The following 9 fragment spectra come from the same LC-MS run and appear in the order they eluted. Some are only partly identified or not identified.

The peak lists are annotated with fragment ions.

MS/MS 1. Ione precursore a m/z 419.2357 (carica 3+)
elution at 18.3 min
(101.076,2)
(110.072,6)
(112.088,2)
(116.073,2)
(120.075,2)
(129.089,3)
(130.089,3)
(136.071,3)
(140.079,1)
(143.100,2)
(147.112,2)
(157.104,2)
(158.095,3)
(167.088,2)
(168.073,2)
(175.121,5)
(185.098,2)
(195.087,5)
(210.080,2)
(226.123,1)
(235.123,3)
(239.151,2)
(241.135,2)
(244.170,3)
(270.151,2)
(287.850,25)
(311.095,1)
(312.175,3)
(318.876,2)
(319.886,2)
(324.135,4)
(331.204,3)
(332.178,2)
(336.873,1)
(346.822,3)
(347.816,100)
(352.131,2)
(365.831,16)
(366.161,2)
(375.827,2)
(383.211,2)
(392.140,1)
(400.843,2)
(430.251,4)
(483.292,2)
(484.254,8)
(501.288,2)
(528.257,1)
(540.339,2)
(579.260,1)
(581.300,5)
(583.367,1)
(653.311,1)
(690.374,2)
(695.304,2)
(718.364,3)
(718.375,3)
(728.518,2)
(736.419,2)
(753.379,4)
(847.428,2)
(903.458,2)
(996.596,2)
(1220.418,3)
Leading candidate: no reliable match

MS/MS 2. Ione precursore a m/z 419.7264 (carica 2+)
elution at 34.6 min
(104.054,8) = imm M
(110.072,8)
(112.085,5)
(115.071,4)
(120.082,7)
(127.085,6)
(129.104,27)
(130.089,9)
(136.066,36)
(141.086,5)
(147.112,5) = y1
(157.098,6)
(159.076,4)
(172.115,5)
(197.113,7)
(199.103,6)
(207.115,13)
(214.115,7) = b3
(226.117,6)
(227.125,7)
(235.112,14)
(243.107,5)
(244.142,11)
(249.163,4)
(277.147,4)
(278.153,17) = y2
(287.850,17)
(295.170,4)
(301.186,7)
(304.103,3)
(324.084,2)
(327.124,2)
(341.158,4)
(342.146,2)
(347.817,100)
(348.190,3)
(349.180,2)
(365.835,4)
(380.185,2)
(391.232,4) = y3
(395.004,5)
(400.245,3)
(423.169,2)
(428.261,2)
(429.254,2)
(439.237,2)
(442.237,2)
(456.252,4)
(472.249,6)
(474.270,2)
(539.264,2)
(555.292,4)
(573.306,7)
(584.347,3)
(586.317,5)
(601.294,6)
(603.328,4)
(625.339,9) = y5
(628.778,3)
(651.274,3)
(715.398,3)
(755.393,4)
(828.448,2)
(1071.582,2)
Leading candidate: GGVAYIMK [possible]

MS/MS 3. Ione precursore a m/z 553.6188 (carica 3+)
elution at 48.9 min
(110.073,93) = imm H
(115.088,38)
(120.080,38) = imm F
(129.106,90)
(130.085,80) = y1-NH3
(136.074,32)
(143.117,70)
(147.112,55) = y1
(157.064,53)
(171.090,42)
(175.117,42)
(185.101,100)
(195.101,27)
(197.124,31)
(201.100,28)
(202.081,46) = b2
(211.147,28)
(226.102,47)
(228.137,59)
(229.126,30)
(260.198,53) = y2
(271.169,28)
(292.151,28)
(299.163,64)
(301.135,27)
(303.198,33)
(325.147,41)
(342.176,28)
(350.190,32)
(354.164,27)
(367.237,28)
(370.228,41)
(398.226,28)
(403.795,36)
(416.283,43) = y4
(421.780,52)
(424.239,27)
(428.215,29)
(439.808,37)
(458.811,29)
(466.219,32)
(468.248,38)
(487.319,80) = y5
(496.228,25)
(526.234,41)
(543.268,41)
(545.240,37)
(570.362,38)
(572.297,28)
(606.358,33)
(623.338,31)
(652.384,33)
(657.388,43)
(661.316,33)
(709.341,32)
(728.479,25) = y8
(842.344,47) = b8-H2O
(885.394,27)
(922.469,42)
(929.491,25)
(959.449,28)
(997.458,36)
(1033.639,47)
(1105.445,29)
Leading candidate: SNFGHTESAAGIAGVIK [likely]

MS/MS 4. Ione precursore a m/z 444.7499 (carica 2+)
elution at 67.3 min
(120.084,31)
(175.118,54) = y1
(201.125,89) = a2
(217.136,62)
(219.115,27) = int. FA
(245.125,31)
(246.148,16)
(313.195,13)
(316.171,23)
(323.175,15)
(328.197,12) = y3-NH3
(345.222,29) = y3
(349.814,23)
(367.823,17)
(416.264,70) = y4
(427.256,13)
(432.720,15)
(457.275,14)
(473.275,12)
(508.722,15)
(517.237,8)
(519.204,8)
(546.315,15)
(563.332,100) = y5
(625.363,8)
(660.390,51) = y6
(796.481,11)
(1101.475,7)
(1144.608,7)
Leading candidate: DLPFALGR [probable]
Modified residues: none
Elemental formula: C41H65N11O11
Calculated monoisotopic mass: 887.4865 Da
Share of listed intensity explained: 54%
Bonds covered: 5 of 7
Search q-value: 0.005
Source protein: Thiol peroxidase (tpx, Q8NRG3)

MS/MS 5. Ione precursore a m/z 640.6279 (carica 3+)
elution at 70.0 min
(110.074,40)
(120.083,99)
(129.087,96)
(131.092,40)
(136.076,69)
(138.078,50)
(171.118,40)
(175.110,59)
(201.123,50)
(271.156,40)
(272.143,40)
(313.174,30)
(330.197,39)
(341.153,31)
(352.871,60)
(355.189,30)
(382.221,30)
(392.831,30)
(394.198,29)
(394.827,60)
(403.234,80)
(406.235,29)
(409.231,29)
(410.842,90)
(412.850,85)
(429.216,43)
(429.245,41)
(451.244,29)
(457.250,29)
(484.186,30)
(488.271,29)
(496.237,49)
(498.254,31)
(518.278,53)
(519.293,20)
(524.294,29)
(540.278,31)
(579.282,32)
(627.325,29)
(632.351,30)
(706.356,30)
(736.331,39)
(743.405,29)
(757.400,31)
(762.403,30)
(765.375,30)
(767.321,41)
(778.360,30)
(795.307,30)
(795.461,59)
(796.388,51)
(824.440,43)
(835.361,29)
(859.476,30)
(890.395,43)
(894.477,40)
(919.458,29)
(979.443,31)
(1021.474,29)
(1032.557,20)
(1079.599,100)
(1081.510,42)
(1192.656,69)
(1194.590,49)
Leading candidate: no peptide assigned

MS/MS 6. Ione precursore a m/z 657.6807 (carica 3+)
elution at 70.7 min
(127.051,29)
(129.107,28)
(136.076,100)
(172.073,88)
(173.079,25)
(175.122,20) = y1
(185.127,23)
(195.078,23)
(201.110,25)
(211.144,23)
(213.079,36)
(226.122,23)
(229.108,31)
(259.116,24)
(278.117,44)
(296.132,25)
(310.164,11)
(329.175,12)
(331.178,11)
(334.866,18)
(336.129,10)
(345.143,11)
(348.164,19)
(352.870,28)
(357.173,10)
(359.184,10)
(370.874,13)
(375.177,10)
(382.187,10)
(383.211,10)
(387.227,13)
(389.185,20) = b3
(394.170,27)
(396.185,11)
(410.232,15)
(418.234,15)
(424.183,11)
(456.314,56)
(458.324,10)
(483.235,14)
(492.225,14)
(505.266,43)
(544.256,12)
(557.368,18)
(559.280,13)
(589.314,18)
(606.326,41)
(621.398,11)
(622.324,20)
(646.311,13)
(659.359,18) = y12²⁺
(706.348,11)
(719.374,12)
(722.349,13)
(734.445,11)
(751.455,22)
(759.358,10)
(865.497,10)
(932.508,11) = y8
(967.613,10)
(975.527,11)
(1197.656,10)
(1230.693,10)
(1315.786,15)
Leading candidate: LM[Oxidation]QHKLGSQQVMSVRGR [possible]

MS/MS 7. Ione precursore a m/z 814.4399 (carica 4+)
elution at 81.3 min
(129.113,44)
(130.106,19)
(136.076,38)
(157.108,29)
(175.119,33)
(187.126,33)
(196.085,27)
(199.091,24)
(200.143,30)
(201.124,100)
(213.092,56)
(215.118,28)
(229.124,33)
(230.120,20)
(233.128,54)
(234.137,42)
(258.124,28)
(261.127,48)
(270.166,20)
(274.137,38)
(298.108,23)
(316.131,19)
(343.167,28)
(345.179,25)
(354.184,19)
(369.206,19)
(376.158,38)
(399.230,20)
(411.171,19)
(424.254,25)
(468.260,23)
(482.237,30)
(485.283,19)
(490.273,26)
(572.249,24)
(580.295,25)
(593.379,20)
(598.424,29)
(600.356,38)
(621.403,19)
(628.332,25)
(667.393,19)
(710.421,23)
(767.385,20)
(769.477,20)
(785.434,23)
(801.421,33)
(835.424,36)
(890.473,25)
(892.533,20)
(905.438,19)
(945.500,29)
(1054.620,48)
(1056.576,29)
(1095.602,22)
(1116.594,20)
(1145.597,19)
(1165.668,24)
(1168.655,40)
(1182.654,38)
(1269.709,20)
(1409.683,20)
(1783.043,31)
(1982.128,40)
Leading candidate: unassigned

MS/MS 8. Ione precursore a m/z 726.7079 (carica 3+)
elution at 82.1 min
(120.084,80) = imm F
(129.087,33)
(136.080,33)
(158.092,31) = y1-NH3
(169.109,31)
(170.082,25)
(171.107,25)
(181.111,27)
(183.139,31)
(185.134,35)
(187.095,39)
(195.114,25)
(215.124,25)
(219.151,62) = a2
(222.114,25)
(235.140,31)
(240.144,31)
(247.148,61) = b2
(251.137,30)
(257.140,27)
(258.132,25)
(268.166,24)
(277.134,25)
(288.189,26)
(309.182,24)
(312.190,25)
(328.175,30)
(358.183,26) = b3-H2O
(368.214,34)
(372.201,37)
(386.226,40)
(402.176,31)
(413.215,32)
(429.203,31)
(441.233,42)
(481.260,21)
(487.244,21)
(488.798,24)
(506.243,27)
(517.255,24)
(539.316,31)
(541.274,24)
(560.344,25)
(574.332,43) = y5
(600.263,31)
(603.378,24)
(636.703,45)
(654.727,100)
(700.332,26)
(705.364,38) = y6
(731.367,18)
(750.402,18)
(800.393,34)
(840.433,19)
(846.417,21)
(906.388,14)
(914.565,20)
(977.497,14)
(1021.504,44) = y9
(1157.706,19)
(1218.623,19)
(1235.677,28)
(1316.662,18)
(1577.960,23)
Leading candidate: FVEVGVGSAPTLANMMGQTLR [possible]

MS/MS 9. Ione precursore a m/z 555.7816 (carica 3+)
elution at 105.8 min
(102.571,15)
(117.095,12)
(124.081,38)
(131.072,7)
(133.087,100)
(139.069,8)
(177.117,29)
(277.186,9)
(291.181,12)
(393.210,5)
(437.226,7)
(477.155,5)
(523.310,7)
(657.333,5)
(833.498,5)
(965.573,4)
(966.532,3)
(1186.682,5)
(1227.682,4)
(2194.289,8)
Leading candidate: none found

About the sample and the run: Organism of origin: Corynebacterium glutamicum ATCC 13032. The study examines how the soil bacterium Corynebacterium glutamicum adjusts its proteome to iron limitation during growth in glucose minimal medium. Wild-type cells were grown with regular (36 µM) or low (1 µM) iron in biological triplicates, with technical replicates, and harvested in late exponential phase. They were analysed by shotgun nanoLC-MS/MS and SWATH-MS quantification. Cells disrupted by bead beating; soluble proteins digested in solution with trypsin; ultrafiltered through a 10 kDa filter; nanoLC-MS/MS shotgun (DDA) and SWATH-MS on a TripleTOF 6600. The sample: strain: ATCC 13032; genotype: wild type; material: cells; medium: glucose minimal medium; time: late exponential phase; treatment: regular iron; dose: 36 µM iron. Protease for the digest: trypsin. MS instrument: TripleTOF 6600.